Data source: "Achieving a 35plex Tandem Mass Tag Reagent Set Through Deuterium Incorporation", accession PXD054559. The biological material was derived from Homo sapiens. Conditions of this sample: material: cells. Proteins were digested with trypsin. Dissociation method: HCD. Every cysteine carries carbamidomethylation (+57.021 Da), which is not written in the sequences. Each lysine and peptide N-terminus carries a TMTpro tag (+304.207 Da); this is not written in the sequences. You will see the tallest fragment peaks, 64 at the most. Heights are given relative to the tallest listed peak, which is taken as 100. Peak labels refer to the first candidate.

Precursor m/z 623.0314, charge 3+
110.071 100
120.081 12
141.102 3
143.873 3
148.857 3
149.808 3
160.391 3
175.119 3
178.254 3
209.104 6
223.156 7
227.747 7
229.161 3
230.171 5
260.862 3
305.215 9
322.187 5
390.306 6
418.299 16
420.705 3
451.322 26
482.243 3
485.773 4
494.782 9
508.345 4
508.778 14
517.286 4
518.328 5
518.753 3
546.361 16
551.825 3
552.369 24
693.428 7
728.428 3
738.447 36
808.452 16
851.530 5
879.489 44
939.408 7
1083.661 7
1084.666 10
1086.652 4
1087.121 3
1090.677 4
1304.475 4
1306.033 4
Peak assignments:
mz,ion
451.322,y(1)+
552.369,y(2)+
738.447,y(3)+
851.530,y(4)+
418.299,b(1)+
546.361,b(2)+
693.428,b(3)+
808.452,b(4)+
879.489,b(5)+
508.778,b(6)++
390.306,a(1)+
209.104,internal AH
322.187,internal AHI
110.071,imm(H)
120.081,imm(F)
305.215,intact tag
Matches:
* IQFN(+0.98)AHIWTK, 99%
Formula: C76[13C]14H137N17[15N]4O21
Calculated monoisotopic mass: 1866.0649 Da
Intensity explained: 72%
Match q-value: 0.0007
Taxon: Homo sapiens
Order not fixed by the main ion series: none